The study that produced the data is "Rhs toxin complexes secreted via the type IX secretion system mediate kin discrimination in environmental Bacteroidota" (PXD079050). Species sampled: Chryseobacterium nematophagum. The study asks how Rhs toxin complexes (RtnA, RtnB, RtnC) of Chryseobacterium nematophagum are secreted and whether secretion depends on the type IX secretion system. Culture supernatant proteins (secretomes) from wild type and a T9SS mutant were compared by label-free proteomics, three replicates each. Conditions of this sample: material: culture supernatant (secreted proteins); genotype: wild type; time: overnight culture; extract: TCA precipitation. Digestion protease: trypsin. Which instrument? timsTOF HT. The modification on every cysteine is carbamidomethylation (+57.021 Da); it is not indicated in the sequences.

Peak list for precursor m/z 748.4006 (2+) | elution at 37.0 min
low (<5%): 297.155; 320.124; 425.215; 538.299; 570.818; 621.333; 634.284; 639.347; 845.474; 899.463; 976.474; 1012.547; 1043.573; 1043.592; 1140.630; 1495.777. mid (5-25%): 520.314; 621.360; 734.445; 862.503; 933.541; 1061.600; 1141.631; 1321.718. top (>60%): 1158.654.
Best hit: SSYPQAQLTPYIK (near certain)
Mods: none
Precursor mass error: +9.9 ppm
Explained intensity: 95%
Bonds covered: 8 of 12
From protein: Thiol-activated cytolysin (D1631_06400, A0A3M7L8Z7)
Position in protein: 241-253
Species: Chryseobacterium nematophagum
Precursor neutral mass: 1494.787 Da
Fragment assignments:
297.155 → int. PQA
320.124 → b3-H2O
425.215 → int. PQAQ
520.314 → y4
538.299 → int. PQAQL
621.360 → y5
634.284 → b6
639.347 → int. PQAQLT
734.445 → y6
845.474 → y7-NH3
862.503 → y7
933.541 → y8
976.474 → b9
1043.592 → y9-H2O
1061.600 → y9
1141.631 → y10-NH3
1158.654 → y10
1321.718 → y11
1495.777 → precursor